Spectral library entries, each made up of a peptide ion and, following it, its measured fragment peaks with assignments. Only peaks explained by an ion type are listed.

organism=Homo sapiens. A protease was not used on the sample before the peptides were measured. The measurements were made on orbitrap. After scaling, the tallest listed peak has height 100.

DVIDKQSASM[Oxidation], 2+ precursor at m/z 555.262
<pre>
84.044|14% "Imm-Q-NH3";
84.082|25% "Imm-K-NH3";
86.097|49% "Imm-L/I";
88.040|3% "a(1)";
102.056|5% "y(1)-CH4SO";
166.053|35% "y(1)";
187.108|100% "a(2)";
189.088|4% "y(2)-CH4SO";
215.103|30% "b(2)";
235.076|3% "y(2)-H2O";
253.085|29% "y(2)";
485.275|4% "int(IDKQ)";
667.306|7% "y(6)";
764.330|6% "y(7)-H2O";
782.339|34% "y(7)";
895.418|20% "y(8)"
</pre>
ID confidence: 99%